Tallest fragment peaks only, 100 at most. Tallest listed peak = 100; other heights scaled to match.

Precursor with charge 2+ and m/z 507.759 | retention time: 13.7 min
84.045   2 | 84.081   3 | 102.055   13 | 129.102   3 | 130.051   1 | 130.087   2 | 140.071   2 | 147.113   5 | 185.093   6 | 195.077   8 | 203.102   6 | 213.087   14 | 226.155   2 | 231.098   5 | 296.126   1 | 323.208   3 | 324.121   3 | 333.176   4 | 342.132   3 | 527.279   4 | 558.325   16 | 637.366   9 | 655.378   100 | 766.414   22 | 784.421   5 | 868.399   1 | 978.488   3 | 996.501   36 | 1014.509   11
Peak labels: 147.113 -> y1; 333.176 -> y3; 558.325 -> y5; 655.378 -> y6; 784.421 -> y7; 231.098 -> b2; 868.399 -> b8; 129.102 -> y1-H2O; 130.087 -> y1-NH3; 637.366 -> y6-H2O; 766.414 -> y7-H2O; 213.087 -> b2-H2O; 342.132 -> b3-H2O; 102.055 -> a1; 203.102 -> a2; 1014.509 -> precursor; 226.155 -> int(PK); 323.208 -> int(PPK); 84.045 -> Imm-E-H2O; 84.081 -> Imm-K-NH3
ID: ETEPPKGEK
Certainty: very strong
PTMs: none
Elemental formula: C43H71N11O17
Monoisotopic mass: 1013.5029 Da
Share of listed intensity explained: 78%
Cleavages seen: 5 of 8
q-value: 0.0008
Protein match: AF4/FMR2 family member 4 (AFF4, Q9UHB7)
Location: 733-741

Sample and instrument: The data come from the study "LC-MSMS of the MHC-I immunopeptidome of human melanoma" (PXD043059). The biological material was derived from Homo sapiens. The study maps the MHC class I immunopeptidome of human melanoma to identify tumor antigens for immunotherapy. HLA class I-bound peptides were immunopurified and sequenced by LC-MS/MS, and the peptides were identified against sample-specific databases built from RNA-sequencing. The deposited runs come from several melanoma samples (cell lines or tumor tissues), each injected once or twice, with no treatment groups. Conditions of this sample: extract: MHC class I immunoprecipitated peptides. The experiment did not involve protease digestion of the sample. Measurements were performed with orbitrap as the instrument.